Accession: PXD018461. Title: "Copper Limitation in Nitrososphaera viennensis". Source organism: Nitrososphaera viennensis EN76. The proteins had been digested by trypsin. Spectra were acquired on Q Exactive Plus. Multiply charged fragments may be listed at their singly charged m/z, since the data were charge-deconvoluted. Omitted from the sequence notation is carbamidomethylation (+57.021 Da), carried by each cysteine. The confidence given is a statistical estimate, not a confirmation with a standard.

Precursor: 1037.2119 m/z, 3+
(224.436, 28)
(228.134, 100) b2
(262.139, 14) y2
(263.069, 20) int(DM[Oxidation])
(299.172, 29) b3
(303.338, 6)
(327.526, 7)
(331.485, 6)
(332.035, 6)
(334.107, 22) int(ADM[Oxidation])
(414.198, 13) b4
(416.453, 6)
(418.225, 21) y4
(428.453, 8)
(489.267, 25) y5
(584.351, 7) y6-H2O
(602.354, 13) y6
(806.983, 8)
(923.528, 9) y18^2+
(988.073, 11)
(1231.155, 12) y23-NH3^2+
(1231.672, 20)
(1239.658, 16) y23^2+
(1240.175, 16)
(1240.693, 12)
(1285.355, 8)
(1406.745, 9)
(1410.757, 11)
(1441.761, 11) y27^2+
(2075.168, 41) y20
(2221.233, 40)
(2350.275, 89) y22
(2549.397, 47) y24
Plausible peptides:
* NIADM[Oxidation]AQQFTQYAGVRPFGVALLLAGVDK: 0.90
Modifications: oxidation on M5
Formula: C140H221N37O41S
Mass error: +2.3 ppm
Intensity explained: 71%
Backbone bonds with an ion: 12 of 28
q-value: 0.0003
Protein's organism: Nitrososphaera viennensis
Neutral mass: 3108.614 Da
Order not fixed by the main ion series: N1-I2, Q8-F9, T10-Q11, Y12-L23, G26-V27, D28-K29